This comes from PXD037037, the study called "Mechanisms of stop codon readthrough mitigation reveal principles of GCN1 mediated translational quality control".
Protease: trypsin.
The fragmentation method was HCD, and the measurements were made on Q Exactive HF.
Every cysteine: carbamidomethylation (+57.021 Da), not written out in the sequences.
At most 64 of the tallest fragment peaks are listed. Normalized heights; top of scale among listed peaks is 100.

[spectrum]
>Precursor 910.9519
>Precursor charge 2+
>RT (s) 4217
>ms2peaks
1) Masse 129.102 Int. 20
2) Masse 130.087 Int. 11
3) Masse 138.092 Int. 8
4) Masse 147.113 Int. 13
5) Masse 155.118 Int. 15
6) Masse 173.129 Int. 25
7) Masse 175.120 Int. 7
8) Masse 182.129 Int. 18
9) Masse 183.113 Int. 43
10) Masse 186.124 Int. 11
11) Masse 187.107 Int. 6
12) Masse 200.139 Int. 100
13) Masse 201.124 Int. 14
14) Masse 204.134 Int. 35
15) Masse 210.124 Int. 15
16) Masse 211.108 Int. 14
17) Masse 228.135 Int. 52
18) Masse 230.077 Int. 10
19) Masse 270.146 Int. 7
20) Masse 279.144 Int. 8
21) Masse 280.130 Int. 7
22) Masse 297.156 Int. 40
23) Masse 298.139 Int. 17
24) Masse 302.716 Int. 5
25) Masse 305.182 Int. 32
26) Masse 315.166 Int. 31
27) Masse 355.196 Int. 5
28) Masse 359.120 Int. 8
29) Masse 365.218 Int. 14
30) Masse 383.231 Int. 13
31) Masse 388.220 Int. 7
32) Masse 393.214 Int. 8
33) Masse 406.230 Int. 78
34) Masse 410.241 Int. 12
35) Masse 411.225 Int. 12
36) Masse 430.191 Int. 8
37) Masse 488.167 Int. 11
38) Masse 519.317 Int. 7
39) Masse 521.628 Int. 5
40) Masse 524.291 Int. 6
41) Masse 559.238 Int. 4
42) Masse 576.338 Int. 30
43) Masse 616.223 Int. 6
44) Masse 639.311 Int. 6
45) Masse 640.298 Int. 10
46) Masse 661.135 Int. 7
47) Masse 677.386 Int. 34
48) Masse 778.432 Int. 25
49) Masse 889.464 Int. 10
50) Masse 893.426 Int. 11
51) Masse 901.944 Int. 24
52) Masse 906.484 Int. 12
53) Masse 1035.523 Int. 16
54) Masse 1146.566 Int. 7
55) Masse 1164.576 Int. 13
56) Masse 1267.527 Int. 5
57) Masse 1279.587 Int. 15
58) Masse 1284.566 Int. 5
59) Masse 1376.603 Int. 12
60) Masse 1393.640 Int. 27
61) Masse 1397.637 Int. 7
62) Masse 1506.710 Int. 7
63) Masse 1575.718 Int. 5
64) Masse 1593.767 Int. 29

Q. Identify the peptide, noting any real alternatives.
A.
1. QVSINDEEQTTGITTGK 0.99

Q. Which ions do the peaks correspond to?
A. {"y1-H2O": 129.102, "y1-NH3": 130.087, "y1": 147.113, "int SI-CO": 173.129, "int SI-H2O": 183.113, "y2-H2O": 186.124, "y2-NH3": 187.107, "a2": 200.139, "int SI": 201.124, "y2": 204.134, "b2-H2O": 210.124, "b2-NH3": 211.108, "b2": 228.135, "int ND": 230.077, "b3-H2O": 297.156, "b3-NH3": 298.139, "y3": 305.182, "b3": 315.166, "int NDE": 359.120, "y4-H2O": 388.220, "y4": 406.230, "b4-H2O": 410.241, "b4-NH3": 411.225, "int SIND": 430.191, "int NDEE": 488.167, "y5": 519.317, "b5-H2O": 524.291, "y6": 576.338, "b6-H2O": 639.311, "y12^2": 640.298, "y7": 677.386, "y8": 778.432, "y9-NH3": 889.464, "prec-H2O^2": 901.944, "y9": 906.484, "y10": 1035.523, "y11-H2O": 1146.566, "y11": 1164.576, "y12": 1279.587, "b12-H2O": 1284.566, "y13-NH3": 1376.603, "y13": 1393.640, "b13-H2O": 1397.637, "y14": 1506.710, "y15": 1593.767}

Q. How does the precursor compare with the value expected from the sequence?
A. Calc. m/z 910.9473, error +5.1 ppm.

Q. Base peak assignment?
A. Peak m/z 200.139 -> a2: the first 2 residues (QV), charge 1+, minus CO.

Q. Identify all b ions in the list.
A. b2 and b3.

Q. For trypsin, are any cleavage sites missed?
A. The peptide contains none.